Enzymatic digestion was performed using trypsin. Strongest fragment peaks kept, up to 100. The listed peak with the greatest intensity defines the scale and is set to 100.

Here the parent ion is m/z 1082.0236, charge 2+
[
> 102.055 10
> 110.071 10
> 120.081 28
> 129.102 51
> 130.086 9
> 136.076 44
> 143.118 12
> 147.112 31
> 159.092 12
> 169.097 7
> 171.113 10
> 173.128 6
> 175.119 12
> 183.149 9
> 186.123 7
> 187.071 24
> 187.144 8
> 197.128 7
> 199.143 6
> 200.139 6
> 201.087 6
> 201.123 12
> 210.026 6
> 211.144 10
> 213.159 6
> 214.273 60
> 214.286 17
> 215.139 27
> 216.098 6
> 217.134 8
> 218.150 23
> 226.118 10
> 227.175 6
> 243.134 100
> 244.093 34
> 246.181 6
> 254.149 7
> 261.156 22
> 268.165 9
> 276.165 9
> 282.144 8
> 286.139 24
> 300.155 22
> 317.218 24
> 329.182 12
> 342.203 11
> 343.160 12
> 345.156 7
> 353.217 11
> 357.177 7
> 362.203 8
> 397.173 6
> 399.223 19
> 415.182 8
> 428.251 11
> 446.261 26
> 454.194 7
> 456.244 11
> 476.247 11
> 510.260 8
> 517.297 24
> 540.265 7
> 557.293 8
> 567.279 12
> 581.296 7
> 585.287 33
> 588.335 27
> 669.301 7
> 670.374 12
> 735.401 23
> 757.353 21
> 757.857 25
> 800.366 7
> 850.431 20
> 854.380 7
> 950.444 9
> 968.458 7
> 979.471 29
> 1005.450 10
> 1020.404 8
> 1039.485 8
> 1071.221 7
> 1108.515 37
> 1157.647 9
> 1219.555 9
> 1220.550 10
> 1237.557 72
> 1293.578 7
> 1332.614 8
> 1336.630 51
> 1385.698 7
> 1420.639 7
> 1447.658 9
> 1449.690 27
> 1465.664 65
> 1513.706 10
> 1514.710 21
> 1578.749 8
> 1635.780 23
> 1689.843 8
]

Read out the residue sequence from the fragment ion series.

In neutral form, the 2+ precursor at m/z 1082.0236 has a mass of 2162.033 Da.

From the C-terminus, the y series, with water plus one proton (19.018) as its origin:
y1 147.112: +128.094 = K
y2 218.150: +71.038 = A
y3 317.218: +99.068 = V
y4 446.261: +129.043 = E
y5 517.297: +71.036 = A
y6 588.335: +71.038 = A
y7 735.401: +147.066 = F
y8 850.431: +115.030 = D
y9 979.471: +129.040 = E
y10 1108.515: +129.044 = E
y11 1237.557: +129.042 = E
y12 1336.630: +99.073 = V
y13 1465.664: +129.034 = E
y14 1578.749: +113.085 = L/I
y15 1635.780: +57.031 = G
From the final y ion to the whole peptide (MH+): 527.26 = unidentified residues

Reading from the N-terminal end, the b series starts at a proton (1.007):
b2 243.134: +242.127 = perhaps E + L/I, or K + N (order unknown)
b3 342.203: +99.069 = V
b4 399.223: +57.020 = G
b? 585.287: +186.064 = perhaps W, or A + D, or E + G (order unknown)

Between the cleavages of b 399.223 and y 1635.780, by the precursor mass: 129.04 = E

From these steps alone: {242.127}VGEGLEVEEEDFAAEVAK. L = Leu or Ile.

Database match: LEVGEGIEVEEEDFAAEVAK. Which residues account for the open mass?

- LE: calculated 242.127, observed 242.127
Its calculated mass is 2162.027 Da, and the precursor gives 2162.033.

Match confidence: firm
Explained peaks: 243.134 b2, 1237.557 y11, 1465.664 y13, 129.102 y1-H2O, 1336.630 y12, 1108.515 y10, 244.093 internal GEG, 585.287 b6, 147.112 y1, 979.471 y9, 120.081 imm F, 588.335 y6, 215.139 a2, 446.261 y4, 517.297 y5, 187.071 internal GE, 286.139 internal EVG, 317.218 y3, 735.401 y7, 1635.780 y15, 218.150 y2, 300.155 internal EGI, 850.431 y8, 399.223 b4, 567.279 b6-H2O, 201.123 y2-NH3, 143.118 internal GI-CO, 343.160 internal VGEG, 342.203 b3, 428.251 y4-H2O, 1220.550 y11-H2O isotope, 171.113 internal GI, 102.055 imm E, 1219.555 y11-H2O, 1447.658 y13-H2O, 130.086 y1-NH3, 510.260 b5-H2O, 415.182 internal EVGE, 282.144 internal EGI-H2O, 557.293 a6, 1578.749 y14, 357.177 internal GEGI, 200.139 y2-H2O, 201.087 internal AE